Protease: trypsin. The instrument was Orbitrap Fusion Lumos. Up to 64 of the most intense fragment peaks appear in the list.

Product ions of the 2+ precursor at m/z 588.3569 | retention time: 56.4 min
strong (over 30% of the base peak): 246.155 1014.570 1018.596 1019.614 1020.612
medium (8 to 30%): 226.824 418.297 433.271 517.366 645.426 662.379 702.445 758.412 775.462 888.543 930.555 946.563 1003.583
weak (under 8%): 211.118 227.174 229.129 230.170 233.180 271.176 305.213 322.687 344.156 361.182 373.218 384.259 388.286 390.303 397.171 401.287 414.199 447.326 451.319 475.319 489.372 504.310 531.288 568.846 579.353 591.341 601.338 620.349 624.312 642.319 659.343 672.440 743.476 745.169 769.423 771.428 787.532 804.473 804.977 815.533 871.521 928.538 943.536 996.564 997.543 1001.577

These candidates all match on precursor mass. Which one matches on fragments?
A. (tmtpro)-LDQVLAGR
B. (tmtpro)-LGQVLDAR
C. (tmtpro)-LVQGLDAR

C

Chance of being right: 0.99
Peak annotations:
* 229.129 = y2-NH3
* 246.155 = y2
* 305.213 = cleaved tag
* 344.156 = y3-NH3
* 361.182 = y3
* 390.303 = a1
* 414.199 = int QGLD
* 418.297 = b1
* 489.372 = a2
* 517.366 = b2
* 531.288 = y5
* 579.353 = p-H2O 2+
* 642.319 = y6-NH3
* 645.426 = b3
* 659.343 = y6
* 702.445 = b4
* 758.412 = y7
* 787.532 = a5
* 815.533 = b5
* 930.555 = b6